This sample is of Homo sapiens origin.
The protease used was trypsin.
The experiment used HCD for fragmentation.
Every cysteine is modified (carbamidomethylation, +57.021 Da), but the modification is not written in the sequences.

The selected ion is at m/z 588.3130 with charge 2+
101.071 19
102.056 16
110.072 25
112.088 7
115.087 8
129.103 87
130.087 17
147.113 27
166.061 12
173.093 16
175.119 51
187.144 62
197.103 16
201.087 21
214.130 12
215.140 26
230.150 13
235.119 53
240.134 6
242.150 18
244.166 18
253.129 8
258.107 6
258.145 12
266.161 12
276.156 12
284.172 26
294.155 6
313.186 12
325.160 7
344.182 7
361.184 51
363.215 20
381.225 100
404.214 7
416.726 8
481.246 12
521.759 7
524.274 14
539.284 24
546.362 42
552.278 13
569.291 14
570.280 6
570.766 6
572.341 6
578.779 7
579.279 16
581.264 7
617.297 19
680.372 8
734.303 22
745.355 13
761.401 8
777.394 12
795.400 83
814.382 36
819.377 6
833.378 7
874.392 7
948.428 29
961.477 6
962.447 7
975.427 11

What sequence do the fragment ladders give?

The precursor appears at m/z 588.3130 with charge 2+; its neutral mass is 1174.611 Da.

Series: y; read from: C-terminus; start: water plus a proton (19.018):
y1 147.113: +128.095 = K
y2 284.172: +137.059 = H
y3 381.225: +97.053 = P
y 761.401: +380.176 = an unread stretch
y 961.477: +200.076 = possibly A + E (order not shown)
End of the y ladder to MH+: 214.14 = possibly L/I + T (order not shown)

b series from the N-terminal end, starting value H+ (1.007):
b2 215.140: +214.133 = possibly L/I + T (order not shown)
b3 344.182: +129.042 = E
b5 552.278: +208.096 = possibly A + H (order not shown)
b6 680.372: +128.094 = K
b7 795.400: +115.028 = D
From the last b ion up to MH+ less water: 362.21 = an unread stretch

From b 344.182, y 761.401 and the neutral mass: 71.04 = A
From b 552.278, y 761.401 and the neutral mass: 137.05 = H

From these steps alone: <214.133>EAHKDPHK.

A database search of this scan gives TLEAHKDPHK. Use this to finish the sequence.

The gap of 214.133 is TL, calculated 214.132.
The whole peptide comes to 1174.609 Da, against 1174.611 measured.

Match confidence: firm, 99%
Peak labels: imm(E) (102.056), imm(H) (110.072), y1-H2O+ (129.103), y1-NH3+ (130.087), y1+ (147.113), a2+ (187.144), b2+ (215.140), y2-H2O+ (266.161), y2+ (284.172), b3+ (344.182), y3-H2O+ (363.215), y3+ (381.225), y7++ (416.726), y8++ (481.246), b5+ (552.278), b6+ (680.372), y6+ (761.401), b7-H2O+ (777.394), b7+ (795.400), y8+ (961.477)